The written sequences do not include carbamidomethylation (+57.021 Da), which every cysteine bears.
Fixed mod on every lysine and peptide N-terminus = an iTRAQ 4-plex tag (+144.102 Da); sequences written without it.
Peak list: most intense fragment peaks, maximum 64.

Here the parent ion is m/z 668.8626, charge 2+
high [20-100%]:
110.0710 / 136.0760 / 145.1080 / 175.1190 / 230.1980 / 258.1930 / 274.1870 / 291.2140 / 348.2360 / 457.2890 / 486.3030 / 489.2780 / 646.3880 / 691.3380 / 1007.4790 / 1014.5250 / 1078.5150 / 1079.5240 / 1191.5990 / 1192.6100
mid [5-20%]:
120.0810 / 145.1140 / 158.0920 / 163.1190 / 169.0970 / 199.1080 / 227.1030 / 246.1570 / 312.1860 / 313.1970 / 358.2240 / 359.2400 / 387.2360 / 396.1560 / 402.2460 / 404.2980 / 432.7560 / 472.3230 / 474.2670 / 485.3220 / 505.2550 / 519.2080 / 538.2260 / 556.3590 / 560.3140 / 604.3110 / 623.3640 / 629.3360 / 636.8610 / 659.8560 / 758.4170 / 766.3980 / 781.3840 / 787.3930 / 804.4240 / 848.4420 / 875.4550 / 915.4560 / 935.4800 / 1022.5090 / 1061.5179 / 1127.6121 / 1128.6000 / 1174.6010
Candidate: LGSSSDLASTVR, probability 99%
Formula: C52[13C]3H97N16[15N]O21 | Calculated mass: 1335.7116 Da | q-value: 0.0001 | From protein: Cytoskeleton-associated protein 4 (Ckap4, Q8BMK4) | Residues: 438-449 | Observed mass: 1335.711 Da | Peptide ends: one end was not made by the enzyme
What each peak is:
  175.1190 y1+
  274.1870 y2+
  646.3880 y6+
  848.4420 y8+
  935.4800 y9+
  1022.5090 y10+
  1079.5240 y11+
  258.1930 b1+
  402.2460 b3+
  489.2780 b4+
  691.3380 b6+
  804.4240 b7+
  875.4550 b8+
  158.0920 y1-NH3+
  1061.5179 y11-H2O+
  230.1980 a1+
  659.8560 p-H2O++
  145.1080 whole tag

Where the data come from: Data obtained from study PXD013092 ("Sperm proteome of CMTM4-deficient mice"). The sample under study is from Mus musculus. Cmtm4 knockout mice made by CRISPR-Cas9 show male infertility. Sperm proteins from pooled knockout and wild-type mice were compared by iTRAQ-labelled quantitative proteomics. Sample conditions: material: sperm; itraq mix: Cmtm4 knockout and wild type. Enzymatic digestion was performed using trypsin. Acquisition was done on Q Exactive.